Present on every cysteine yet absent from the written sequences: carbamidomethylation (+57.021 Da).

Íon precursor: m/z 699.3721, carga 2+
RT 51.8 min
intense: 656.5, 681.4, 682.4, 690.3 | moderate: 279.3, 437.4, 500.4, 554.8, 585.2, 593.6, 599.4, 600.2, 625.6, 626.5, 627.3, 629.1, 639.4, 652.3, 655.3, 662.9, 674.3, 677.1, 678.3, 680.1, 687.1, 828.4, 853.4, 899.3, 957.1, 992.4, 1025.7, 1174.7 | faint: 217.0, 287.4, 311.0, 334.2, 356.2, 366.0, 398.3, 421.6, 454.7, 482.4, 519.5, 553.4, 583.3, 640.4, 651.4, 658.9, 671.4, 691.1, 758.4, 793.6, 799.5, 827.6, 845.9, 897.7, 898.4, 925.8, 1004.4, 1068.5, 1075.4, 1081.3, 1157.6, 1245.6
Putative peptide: SEIGIAMGSGTAVAK[Label:13C(6)]
Match confidence: confident, 99%
Mods: a heavy SILAC label on K15; Mass error: -2.2 ppm; Protein: Sarcoplasmic/endoplasmic reticulum calcium ATPase 2 (Atp2a2, O55143); Organism: Mus musculus; Residues whose order the peaks leave open: S1-E2, G4-I5, M7-G8, S9-T11
Explained peaks: b2 217.0, b5-H2O 482.4, b5 500.4, b6-H2O 553.4, y7 639.4, prec-H2O 2+ 690.3, y9 827.6, b9-H2O 828.4, y10 898.4, b11 1004.4, y12 1068.5, b12 1075.4, b13-NH3 1157.6, b13 1174.7, b14 1245.6

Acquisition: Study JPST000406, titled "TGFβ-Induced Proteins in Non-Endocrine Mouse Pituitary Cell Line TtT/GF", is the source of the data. The sample was taken from Mus musculus. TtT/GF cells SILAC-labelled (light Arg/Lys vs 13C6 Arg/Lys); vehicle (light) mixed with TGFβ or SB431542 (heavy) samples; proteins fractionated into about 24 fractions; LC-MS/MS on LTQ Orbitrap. Sample details: strain: TtT/GF; material: cultured cells; silac mix: vehicle (light) and TGFβ (heavy); fraction: fraction 12. Proteolysis: trypsin. Tandem mass spectra were obtained on LTQ Orbitrap. MS2 resolution: low (0.5 m/z tolerance).